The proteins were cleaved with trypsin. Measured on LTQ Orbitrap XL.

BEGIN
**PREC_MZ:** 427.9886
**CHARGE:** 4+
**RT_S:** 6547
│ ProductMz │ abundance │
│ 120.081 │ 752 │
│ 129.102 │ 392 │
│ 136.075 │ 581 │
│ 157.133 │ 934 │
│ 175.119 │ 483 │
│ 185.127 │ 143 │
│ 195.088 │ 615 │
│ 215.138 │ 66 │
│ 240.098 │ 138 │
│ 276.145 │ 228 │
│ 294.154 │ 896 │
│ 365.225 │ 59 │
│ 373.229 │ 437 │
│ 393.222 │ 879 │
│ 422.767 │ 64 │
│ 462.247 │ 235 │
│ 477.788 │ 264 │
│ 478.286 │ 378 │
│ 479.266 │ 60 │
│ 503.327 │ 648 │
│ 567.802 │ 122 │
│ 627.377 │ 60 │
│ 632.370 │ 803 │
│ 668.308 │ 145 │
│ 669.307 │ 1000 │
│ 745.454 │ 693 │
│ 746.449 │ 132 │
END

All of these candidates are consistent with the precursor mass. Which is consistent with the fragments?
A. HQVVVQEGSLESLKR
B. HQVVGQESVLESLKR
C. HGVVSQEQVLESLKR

C, which is HGVVSQEQVLESLKR. Matched b and y ions stand at 5 for A, 6 for B and 9 for C.

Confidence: 0.99
Ion assignments:
ion	m/z
y1	175.119
y4	503.327
y5	632.370
y6	745.454
y6++	373.229
y7++	422.767
b2	195.088
b3	294.154
b4	393.222
y8-H2O++	477.788
b3-H2O	276.145
b5-H2O	462.247